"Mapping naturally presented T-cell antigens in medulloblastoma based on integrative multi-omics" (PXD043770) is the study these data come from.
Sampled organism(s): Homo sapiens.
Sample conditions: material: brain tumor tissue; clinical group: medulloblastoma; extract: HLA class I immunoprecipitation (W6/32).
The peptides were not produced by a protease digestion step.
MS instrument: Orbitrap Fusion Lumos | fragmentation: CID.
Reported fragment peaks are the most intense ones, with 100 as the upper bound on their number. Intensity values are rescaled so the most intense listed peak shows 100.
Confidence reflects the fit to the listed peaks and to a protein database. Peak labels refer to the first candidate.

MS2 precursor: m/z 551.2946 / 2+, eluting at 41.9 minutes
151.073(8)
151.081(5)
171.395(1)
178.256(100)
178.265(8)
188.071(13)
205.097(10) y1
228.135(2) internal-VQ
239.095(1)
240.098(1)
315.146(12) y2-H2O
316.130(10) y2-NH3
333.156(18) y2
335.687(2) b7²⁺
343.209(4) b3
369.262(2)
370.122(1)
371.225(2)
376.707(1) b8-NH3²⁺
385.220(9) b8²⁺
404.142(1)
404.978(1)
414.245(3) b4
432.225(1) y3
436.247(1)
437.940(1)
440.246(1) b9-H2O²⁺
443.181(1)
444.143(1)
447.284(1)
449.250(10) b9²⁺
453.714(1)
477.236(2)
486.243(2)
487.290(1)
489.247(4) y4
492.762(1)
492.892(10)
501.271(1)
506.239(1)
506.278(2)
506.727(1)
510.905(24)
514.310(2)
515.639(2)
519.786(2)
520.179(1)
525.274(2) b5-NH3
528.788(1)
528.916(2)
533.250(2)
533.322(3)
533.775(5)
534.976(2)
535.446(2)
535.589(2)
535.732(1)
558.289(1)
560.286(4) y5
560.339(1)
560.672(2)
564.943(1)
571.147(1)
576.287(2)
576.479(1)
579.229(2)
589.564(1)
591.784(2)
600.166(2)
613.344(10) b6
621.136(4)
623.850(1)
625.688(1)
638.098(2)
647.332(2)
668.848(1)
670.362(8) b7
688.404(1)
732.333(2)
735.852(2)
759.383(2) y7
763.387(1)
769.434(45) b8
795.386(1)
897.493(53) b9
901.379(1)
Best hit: RSVAQAGVQW, probability 99%
Chemical formula: C48H76N16O14; Precursor neutral mass: 1100.575 Da